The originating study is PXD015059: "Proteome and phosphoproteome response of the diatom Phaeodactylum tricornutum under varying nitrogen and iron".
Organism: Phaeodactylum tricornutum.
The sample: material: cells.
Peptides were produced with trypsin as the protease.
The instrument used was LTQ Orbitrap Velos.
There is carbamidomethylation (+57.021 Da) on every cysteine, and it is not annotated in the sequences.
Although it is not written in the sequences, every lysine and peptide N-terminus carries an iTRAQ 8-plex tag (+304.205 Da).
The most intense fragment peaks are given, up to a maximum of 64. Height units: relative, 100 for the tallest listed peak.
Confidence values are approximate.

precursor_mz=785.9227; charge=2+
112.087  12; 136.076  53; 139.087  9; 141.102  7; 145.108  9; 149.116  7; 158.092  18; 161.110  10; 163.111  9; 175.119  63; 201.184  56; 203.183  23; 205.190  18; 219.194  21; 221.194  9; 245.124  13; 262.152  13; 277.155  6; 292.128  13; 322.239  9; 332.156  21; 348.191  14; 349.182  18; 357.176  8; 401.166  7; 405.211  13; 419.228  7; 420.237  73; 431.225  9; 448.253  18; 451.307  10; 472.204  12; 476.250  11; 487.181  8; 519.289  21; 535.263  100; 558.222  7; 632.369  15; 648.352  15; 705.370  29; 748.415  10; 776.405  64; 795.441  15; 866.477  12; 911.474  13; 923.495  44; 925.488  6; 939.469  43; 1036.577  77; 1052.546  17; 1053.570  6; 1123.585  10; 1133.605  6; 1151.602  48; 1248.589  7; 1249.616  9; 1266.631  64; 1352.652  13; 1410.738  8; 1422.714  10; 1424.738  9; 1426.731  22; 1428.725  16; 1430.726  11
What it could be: {"DDLGAYLAVSSR": "secure"}
PTMs: only the fixed ones; Formula: C61[13C]7H111N18[15N]O23; Share of listed intensity explained: 68%; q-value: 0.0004; Taxon: Phaeodactylum tricornutum
Fragment assignments: 112.087 [imm(R-NH3)], 136.076 [imm(Y)], 158.092 [y1-NH3], 175.119 [y1], 245.124 [y2-NH3], 262.152 [y2], 277.155 [int YL], 292.128 [int GAY], 332.156 [y3-NH3], 348.191 [int AYL], 349.182 [y3], 357.176 [int DLGA], 405.211 [int LGAY], 419.228 [int AYLA], 420.237 [b1], 431.225 [y4-NH3], 448.253 [y4], 519.289 [y5], 535.263 [b2], 632.369 [y6], 648.352 [b3], 705.370 [b4], 748.415 [a5], 776.405 [b5], 795.441 [y7], 866.477 [y8], 911.474 [a6], 923.495 [y9], 939.469 [b6], 1036.577 [y10], 1052.546 [b7], 1123.585 [b8], 1133.605 [y11-H2O], 1151.602 [y11]